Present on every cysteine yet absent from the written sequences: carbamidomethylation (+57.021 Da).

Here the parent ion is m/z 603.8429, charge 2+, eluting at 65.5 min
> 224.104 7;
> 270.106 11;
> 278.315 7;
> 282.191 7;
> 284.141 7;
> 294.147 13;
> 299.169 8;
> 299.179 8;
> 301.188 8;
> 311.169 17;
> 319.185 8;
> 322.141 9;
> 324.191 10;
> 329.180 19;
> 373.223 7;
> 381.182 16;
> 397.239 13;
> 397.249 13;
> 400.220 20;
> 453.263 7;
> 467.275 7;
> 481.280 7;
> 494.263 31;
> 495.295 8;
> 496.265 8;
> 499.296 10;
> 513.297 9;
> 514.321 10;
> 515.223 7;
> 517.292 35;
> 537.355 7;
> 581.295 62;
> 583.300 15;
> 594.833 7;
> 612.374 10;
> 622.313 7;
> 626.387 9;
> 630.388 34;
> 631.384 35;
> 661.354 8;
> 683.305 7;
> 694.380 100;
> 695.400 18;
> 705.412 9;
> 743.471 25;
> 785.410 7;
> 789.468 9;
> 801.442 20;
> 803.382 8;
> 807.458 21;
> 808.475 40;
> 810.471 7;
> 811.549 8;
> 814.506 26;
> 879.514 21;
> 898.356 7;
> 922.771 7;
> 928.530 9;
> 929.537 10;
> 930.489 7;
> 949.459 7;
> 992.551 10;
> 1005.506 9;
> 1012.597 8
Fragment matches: 294.15 -> y(2) | 381.18 -> y(3) | 494.26 -> y(4) | 581.30 -> y(5) | 694.38 -> y(6) | 807.46 -> y(7) | 992.55 -> y(9) | 329.18 -> b(3) | 400.22 -> b(4) | 513.30 -> b(5) | 626.39 -> b(6) | 789.47 -> y(7)-H2O | 814.51 -> y(8)-CH4SO | 311.17 -> b(3)-H2O | 495.30 -> b(5)-H2O | 695.40 -> b(7)-H2O | 301.19 -> a(3) | 594.83 -> parent-H2O 2+ | 299.17 -> int NAI
First choice: LTNAILSLSM(ox)K
Chance of being right: 99%
Mods: oxidation on M10; Theoretical neutral mass: 1205.6690 Da; Source protein: Pentatricopeptide repeat-containing protein 8, mitochondrial (ppr8, O94615); Residues: 324-334; Protein's organism: Schizosaccharomyces pombe; Observed mass: 1205.671 Da; Order not fixed by the main ion series: L1-T2, M10-K11

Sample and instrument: The sample analysed here came from Schizosaccharomyces pombe 927. The sample: material: mitochondria; extract: anti-cMyc immunoprecipitate. Cleavage enzyme: trypsin. The instrument was timsTOF Pro.